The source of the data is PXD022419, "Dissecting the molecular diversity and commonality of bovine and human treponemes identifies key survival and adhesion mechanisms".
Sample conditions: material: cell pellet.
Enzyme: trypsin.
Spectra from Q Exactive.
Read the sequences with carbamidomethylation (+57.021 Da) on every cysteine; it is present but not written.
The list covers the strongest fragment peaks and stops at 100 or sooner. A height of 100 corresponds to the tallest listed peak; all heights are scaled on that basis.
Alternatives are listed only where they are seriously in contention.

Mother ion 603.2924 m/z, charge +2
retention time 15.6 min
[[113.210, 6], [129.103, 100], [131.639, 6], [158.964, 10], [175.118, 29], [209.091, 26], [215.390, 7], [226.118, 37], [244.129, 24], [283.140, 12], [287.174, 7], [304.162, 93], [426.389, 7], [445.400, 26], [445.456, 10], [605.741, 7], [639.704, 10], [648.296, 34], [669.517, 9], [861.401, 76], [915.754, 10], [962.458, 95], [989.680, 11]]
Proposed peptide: DKTGGVAASDER
Chance of being right: 90%
Calculated monoisotopic mass: 1204.5684 Da
Precursor mass error: +1.5 ppm
Matched intensity: 61%
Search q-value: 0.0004
From protein: 4-alpha-glucanotransferase (FUT82_07830, A0A0B7GU09)
Position in protein: 631-642
Neutral mass: 1204.570 Da
Order not shown by the fragments: D1-K2, G4-V6, A7-D10
Peak annotations: 175.12: y1 +R | 304.16: y2 +E | 648.30: y6 | 861.40: y9 +GGV | 962.46: y10 +T | 244.13: b2 +DK | 226.12: b2-H2O | 287.17: int KTG